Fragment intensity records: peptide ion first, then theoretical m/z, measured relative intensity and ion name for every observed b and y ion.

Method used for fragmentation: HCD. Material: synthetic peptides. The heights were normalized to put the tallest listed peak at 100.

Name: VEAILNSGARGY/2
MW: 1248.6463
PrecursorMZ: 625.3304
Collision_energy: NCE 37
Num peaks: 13
182.081 7 y1
229.118 100 b2
300.155 68 b3
395.204 3 y3
413.239 5 b4
466.241 3 y4
523.262 14 y5
610.294 26 y6
724.337 64 y7
837.421 79 y8
950.505 21 y9
1021.543 38 y10
1150.585 7 y11

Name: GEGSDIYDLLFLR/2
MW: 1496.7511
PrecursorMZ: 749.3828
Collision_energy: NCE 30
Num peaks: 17
175.119 10 y1
187.071 19 b2
244.093 7 b3
288.203 9 y2
331.125 3 b4
435.271 21 y3
446.152 8 b5
548.355 17 y4
559.236 6 b6
661.440 26 y5
720.872 2 y12²⁺
776.466 37 y6
939.530 100 y7
1052.614 25 y8
1167.641 22 y9
1254.673 7 y10
1311.694 17 y11

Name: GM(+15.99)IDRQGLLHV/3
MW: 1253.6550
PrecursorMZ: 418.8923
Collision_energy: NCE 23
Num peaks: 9
118.086 3 y1
205.064 18 b2
255.145 7 y2
318.148 1 b3
368.229 3 y3
411.751 5 y7²⁺
469.264 33 y8²⁺
525.806 100 y9²⁺
538.335 4 y5